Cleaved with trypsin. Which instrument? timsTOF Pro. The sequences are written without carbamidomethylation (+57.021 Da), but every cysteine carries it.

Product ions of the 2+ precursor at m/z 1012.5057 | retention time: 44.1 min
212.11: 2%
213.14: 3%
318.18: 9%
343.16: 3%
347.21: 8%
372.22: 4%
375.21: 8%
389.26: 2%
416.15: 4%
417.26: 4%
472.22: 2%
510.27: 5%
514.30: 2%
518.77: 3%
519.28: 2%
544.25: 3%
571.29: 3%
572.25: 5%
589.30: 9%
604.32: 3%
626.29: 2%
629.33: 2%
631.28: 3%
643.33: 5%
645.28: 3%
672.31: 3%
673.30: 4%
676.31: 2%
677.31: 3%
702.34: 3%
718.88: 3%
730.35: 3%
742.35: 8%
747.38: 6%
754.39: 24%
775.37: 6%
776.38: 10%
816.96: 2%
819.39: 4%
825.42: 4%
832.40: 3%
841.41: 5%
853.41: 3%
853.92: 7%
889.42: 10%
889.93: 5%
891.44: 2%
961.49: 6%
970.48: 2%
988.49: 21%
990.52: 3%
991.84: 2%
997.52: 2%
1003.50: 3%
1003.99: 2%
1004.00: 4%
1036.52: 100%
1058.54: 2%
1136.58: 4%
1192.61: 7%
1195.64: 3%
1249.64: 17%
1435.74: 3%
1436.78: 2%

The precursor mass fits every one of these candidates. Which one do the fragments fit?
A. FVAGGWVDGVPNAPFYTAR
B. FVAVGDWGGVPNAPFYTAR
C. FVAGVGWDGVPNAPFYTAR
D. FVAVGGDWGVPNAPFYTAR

Choice B (FVAVGDWGGVPNAPFYTAR). A count of matched b and y ions gives 13 for A, 15 for B, 13 for C and 13 for D.

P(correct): 0.99
Labelled peaks: 1036.52: y9, 754.39: y6, 988.49: b10, 1249.64: y12, 889.42: b9, 589.30: b6, 318.18: b3, 1192.61: y11, 853.92: y16 2+, 775.37: b7, 747.38: a7, 510.27: y4, 417.26: b4, 1004.00: parent-H2O 2+ 13C, 416.15: internal GDWG, 825.42: y7, 832.40: b8, 343.16: internal AVGD, 1003.50: parent-H2O 2+, 518.77: y9 2+, 571.29: b6-H2O, 970.48: b10-H2O, 1003.99: parent-NH3 2+